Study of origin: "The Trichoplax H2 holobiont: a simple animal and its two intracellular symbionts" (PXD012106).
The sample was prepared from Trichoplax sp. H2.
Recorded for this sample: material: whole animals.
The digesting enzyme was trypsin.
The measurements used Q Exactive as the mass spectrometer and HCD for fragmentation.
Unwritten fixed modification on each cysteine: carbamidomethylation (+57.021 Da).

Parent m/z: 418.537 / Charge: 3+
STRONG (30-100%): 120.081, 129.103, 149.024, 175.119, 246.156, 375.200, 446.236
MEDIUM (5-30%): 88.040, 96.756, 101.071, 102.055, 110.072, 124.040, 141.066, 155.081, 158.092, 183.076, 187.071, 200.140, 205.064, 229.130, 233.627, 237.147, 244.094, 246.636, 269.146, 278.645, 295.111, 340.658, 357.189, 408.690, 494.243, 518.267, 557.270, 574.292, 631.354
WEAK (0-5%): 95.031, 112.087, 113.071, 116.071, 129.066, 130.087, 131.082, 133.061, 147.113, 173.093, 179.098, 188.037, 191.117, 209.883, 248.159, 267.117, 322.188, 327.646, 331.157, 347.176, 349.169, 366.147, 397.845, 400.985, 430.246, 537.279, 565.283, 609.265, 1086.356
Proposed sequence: AKM(+15.99)FADQAEAR - 99%
Modifications: oxidation on M3; Molecular formula: C52H84N16O18S; Monoisotopic mass: 1252.5870 Da; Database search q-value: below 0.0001; Measured neutral mass: 1252.589 Da; Residues whose order the peaks leave open: A1-K2
Annotation: 88.040 [imm(D)], 101.071 [imm(Q)], 102.055 [imm(E)], 112.087 [imm(R-NH3)], 120.081 [imm(F)], 158.092 [y(1)-NH3], 175.119 [y(1)], 179.098 [y(3)-H2O 2+], 187.071 [internal-AD], 200.140 [b(2)], 229.130 [y(2)-NH3], 244.094 [internal-DQ], 246.156 [y(2)], 267.117 [internal-M(+15.99)F-CO], 278.645 [y(5)-H2O 2+], 295.111 [internal-M(+15.99)F], 340.658 [b(6) 2+], 347.176 [b(3)], 357.189 [y(3)-H2O], 366.147 [internal-M(+15.99)FA], 375.200 [y(3)], 430.246 [b(4)-CH4SO], 446.236 [y(4)], 494.243 [b(4)], 557.270 [y(5)-NH3], 565.283 [b(5)], 574.292 [y(5)]